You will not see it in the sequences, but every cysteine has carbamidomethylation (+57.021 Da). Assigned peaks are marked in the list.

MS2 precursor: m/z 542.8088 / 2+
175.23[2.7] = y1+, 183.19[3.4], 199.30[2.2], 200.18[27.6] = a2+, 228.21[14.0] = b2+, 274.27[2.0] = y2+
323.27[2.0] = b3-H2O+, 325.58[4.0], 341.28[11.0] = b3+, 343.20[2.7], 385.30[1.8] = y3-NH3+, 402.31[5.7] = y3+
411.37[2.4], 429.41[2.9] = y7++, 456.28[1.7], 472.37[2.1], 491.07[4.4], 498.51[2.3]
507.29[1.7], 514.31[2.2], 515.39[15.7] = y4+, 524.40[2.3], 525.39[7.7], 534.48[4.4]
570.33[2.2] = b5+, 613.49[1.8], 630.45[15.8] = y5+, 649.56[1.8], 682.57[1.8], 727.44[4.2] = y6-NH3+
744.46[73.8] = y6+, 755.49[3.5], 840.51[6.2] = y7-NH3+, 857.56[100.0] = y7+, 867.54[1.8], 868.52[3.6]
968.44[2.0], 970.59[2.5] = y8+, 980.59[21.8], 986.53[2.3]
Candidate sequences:
- NLLNDIQVR | 99%
Mods: none | Chemical formula: C46H81N15O15 | Monoisotopic mass: 1083.6037 Da | Intensity explained: 78% | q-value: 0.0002 | Measured neutral mass: 1083.603 Da | Order not shown by the fragments: none

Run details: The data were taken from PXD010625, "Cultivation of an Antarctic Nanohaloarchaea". Conditions of this sample: run type: fraction series; organism: Candidatus Nanohaloarchaeum antarcticus with Halorubrum lacusprofundi (enrichment co-culture); material: cells (whole cell protein extract); extract: SDS-PAGE gel slice, in-gel trypsin digest; fraction: gel slice 52-95 kDa. Digestion protease: trypsin. Run on Orbitrap Fusion Lumos. MS2 resolution: low (0.5 m/z tolerance).